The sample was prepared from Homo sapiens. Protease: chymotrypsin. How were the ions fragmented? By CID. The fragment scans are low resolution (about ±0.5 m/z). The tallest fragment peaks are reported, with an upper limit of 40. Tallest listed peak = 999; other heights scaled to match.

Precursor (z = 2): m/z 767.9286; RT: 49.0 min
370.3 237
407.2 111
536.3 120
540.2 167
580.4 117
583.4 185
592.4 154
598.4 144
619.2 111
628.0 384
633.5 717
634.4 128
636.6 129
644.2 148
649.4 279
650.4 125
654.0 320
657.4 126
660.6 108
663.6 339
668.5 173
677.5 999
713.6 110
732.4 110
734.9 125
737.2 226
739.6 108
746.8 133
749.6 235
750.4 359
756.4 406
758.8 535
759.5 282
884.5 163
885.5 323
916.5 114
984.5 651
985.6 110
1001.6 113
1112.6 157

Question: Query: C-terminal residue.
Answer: Tyrosine, Y.

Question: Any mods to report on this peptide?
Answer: Negative.

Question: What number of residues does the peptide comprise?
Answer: 14 residues in total.

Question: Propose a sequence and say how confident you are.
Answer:
1. KTGLQEVEVKAAVY 0.99

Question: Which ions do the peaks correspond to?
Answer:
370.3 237 n/a
407.2 111 n/a
536.3 120 n/a
540.2 167 n/a
580.4 117 n/a
583.4 185 n/a
592.4 154 n/a
598.4 144 n/a
619.2 111 n/a
628.0 384 b12^2
633.5 717 n/a
634.4 128 n/a
636.6 129 n/a
644.2 148 n/a
649.4 279 n/a
650.4 125 n/a
654.0 320 n/a
657.4 126 b6
660.6 108 n/a
663.6 339 n/a
668.5 173 n/a
677.5 999 b13^2
713.6 110 n/a
732.4 110 n/a
734.9 125 n/a
737.2 226 n/a
739.6 108 n/a
746.8 133 n/a
749.6 235 n/a
750.4 359 n/a
756.4 406 b7
758.8 535 prec-H2O^2
759.5 282 n/a
884.5 163 n/a
885.5 323 b8
916.5 114 n/a
984.5 651 b9
985.6 110 b9 M+1
1001.6 113 n/a
1112.6 157 b10

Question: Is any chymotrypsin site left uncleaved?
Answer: Number missed: 1, directly after L4.

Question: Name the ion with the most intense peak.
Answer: The annotation at m/z 677.5 is b13^2, which stands for the first 13 residues (KTGLQEVEVKAAV), charge 2+.

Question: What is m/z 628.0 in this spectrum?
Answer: m/z 628.0 is labelled b12^2, which refers to the first 12 residues (KTGLQEVEVKAA), charge 2+.